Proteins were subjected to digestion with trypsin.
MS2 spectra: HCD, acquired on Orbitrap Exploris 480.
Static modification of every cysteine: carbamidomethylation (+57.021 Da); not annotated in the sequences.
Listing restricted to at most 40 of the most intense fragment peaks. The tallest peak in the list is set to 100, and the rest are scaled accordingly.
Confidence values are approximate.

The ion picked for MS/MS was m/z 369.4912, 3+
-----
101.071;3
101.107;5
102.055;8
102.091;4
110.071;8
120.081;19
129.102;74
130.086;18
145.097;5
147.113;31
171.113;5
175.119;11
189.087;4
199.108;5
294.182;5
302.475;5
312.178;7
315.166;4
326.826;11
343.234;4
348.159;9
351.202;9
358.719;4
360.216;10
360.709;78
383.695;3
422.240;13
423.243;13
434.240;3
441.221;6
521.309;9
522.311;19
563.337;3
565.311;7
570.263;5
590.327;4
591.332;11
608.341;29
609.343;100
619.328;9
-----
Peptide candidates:
1) M(ox)EM(ox)LEEHR	90%
Molecular formula: C43H71N13O17S2
Mass error: -1.3 ppm
Bond coverage: 4 of 7
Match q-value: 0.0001
Precursor neutral mass: 1105.452 Da
Order not shown by the fragments: M1-L4
Assignments: y1 at 175.119, y2 at 312.178, y3 at 441.221, y4 at 570.263, prec-CH4SO³⁺ at 348.159, imm. E at 102.055, imm. H at 110.071